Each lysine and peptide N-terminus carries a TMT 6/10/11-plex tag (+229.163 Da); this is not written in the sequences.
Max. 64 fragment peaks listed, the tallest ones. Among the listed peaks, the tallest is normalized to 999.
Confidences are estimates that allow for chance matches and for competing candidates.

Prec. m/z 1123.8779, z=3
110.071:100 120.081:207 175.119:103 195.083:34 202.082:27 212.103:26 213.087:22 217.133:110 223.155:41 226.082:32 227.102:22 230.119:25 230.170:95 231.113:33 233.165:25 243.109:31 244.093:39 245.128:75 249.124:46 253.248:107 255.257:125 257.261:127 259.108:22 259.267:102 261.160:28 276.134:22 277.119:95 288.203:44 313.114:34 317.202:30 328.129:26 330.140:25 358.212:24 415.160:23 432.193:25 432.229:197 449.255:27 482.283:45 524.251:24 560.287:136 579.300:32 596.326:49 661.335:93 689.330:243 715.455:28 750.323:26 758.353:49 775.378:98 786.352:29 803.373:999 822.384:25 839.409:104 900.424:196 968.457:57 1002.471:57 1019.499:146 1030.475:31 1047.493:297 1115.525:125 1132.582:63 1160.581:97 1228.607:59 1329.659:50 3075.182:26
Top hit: SDQENPFIFESNQFQTLFENENGHIR
Estimated confidence: 0.90
PTMs: only the fixed ones; Elemental formula: C146[13C]4H218N39[15N]O49; Mass error: +6.5 ppm; Matched intensity: 82%; Bond coverage: 17 of 25; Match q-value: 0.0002; Protein's organism: Pisum sativum; Order taken from the database: F9-Q15, N20-E21, G23-H24
Assignments: 175.119 [y1] | 288.203 [y2] | 482.283 [y4] | 596.326 [y5] | 839.409 [y7] | 968.457 [y8] | 1115.525 [y9] | 1228.607 [y10] | 1329.659 [y11] | 317.202 [b1] | 432.229 [b2] | 560.287 [b3] | 689.330 [b4] | 803.373 [b5] | 900.424 [b6] | 1047.493 [b7] | 1160.581 [b8] | 579.300 [y5-NH3] | 822.384 [y7-NH3] | 786.352 [b5-NH3] | 1030.475 [b7-NH3] | 661.335 [a4] | 775.378 [a5] | 1019.499 [a7] | 1132.582 [a8] | 202.082 [internal SN] | 212.103 [internal NP] | 217.133 [internal PF-CO] | 233.165 [internal FI-CO] | 243.109 [internal NQ] | 244.093 [internal DQ] | 245.128 [internal PF] | 249.124 [internal FE-CO] | 259.108 [internal FE-H2O] | 261.160 [internal FI] | 276.134 [internal QF] | 277.119 [internal FE] | 330.140 [internal SNQ] | 358.212 [internal PFI] | 415.160 [internal NENG] | 110.071 [imm(H)] | 120.081 [imm(F)] | 230.170 [tag ion]

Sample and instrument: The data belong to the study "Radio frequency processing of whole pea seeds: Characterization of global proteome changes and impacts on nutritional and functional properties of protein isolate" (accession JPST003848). The sample derives from Lathyrus oleraceus subsp. oleraceus. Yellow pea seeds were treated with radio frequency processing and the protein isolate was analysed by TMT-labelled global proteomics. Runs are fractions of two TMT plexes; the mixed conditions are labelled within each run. Experimental condition: material: seed protein isolate. The peptides come from proteins digested with trypsin. Tandem mass spectra were obtained on Q Exactive.